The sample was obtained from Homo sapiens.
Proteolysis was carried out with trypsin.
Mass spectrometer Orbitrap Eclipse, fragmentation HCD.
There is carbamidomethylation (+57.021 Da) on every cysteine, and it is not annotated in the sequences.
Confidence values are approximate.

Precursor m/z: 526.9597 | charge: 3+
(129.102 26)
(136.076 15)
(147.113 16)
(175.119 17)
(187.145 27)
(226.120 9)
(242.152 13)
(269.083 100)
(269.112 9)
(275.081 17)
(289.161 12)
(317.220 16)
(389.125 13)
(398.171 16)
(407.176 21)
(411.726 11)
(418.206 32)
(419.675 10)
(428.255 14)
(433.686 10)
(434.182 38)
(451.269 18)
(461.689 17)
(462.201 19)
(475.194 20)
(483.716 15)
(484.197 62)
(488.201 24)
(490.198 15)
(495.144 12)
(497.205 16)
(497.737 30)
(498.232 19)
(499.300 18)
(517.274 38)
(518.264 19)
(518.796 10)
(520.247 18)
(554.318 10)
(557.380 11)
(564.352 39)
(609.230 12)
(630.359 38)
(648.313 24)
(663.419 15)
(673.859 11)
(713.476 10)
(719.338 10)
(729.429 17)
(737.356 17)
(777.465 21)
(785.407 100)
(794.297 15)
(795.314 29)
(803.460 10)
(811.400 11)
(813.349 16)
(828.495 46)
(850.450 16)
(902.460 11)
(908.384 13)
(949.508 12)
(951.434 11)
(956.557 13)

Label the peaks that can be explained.
175.12: y1 +R; 289.16: y3 +GG; 418.21: y4 +E; 517.27: y5 +V; 630.36: y6 +L; 729.43: y7 +V; 554.32: y10²⁺ +HQI; 737.36: b6; 850.45: b7 +I; 949.51: b8 +V; 673.86: y12-H2O²⁺; 719.34: b6-H2O; 187.15: a2

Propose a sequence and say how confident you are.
{"TLQEHQIVLVEGGR": "99%"}

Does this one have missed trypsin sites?
No missed sites.

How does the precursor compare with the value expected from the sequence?
The expected m/z is 526.9581, making the error +3.0 ppm.

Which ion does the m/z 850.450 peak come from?
The identity of the m/z 850.450 peak is b7: the first 7 residues (TLQEHQI), charge 1+.

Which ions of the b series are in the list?
b6, b7 and b8.